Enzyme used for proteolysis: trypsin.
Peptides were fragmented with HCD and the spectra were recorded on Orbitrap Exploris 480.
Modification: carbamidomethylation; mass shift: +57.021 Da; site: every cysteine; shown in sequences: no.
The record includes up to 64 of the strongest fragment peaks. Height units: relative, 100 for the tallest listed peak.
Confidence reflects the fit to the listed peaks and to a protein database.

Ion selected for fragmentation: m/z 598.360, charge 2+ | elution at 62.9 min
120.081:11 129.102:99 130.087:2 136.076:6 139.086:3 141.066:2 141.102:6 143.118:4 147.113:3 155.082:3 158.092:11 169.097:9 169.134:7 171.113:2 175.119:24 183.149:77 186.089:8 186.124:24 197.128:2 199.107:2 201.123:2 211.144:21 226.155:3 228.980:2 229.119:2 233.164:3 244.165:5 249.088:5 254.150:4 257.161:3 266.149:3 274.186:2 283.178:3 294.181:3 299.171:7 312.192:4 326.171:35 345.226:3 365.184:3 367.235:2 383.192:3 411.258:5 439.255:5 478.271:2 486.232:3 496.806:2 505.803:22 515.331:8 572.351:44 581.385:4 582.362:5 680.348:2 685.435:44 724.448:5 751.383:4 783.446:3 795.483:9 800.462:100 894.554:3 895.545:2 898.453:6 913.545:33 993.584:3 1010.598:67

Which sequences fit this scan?
GKPIDLGGLAVR
Reliability: almost certain

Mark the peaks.
800.462  y8
183.149  PI-CO internal
1010.598  y10
685.435  y7
572.351  y6
326.171  PID internal
913.545  y9
175.119  y1
186.124  b2
505.803  y10++
211.144  PI internal
158.092  y1-NH3
169.097  b2-NH3
515.331  y5
299.171  GGLA internal
439.255  PIDL internal
143.118  LG-CO internal
266.149  b3-NH3
226.155  KP internal
283.178  b3
345.226  y3
257.161  y2-NH3
171.113  LG internal
229.119  ID internal
201.123  ID-CO internal
274.186  y2

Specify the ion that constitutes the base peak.
m/z 800.462: y8, the last 8 residues (DLGGLAVR), charge 1+.